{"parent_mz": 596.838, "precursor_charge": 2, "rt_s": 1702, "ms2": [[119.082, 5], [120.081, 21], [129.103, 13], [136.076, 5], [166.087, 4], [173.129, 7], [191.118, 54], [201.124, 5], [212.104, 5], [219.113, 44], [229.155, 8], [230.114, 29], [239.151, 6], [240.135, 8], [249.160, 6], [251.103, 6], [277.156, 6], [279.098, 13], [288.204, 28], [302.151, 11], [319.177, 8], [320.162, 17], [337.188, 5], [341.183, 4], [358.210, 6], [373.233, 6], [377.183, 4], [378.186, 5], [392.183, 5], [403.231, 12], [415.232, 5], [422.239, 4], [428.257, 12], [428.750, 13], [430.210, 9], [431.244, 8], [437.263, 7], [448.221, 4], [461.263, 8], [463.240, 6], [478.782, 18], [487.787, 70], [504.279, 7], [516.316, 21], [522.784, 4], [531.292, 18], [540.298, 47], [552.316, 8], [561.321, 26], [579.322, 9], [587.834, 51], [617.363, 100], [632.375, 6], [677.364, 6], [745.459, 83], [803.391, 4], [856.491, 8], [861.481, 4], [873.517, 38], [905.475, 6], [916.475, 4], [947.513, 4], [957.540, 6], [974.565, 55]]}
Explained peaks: {"288.20": "y2", "403.23": "y3", "516.32": "y4", "617.36": "y5", "745.46": "y6", "373.23": "y6^2", "873.52": "y7", "437.26": "y7^2", "974.57": "y8", "487.79": "y8^2", "561.32": "y9^2", "219.11": "b2", "320.16": "b3", "448.22": "b4", "677.36": "b6", "905.48": "b8", "531.29": "b9^2", "856.49": "y7-NH3", "428.26": "y7-H2O^2", "428.75": "y7-NH3^2", "957.54": "y8-NH3", "478.78": "y8-H2O^2", "552.32": "y9-H2O^2", "302.15": "b3-H2O", "430.21": "b4-H2O", "522.78": "b9-NH3^2", "191.12": "a2", "587.83": "precursor-H2O^2", "212.10": "internal TQ-H2O", "230.11": "internal TQ", "358.21": "internal TQK", "377.18": "internal FTQ", "120.08": "immonium F"}
Peptide candidates:
1. AFTQKTIDRL (firm)
Mods: none | Formula: C53H89N15O16 | Backbone bonds with an ion: 9 of 9 | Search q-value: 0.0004 | Residues the ladder does not order: none

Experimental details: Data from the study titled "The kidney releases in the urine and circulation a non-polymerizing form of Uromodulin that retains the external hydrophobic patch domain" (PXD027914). The sample derives from Homo sapiens. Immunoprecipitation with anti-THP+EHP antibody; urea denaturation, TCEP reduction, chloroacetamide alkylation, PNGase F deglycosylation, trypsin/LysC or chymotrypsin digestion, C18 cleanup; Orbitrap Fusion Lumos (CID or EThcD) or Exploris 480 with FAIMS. Sample conditions: method: Orbitrap Fusion Lumos, chymotrypsin digest, EThcD. Enzyme used for proteolysis: chymotrypsin. Fragmentation = HCD.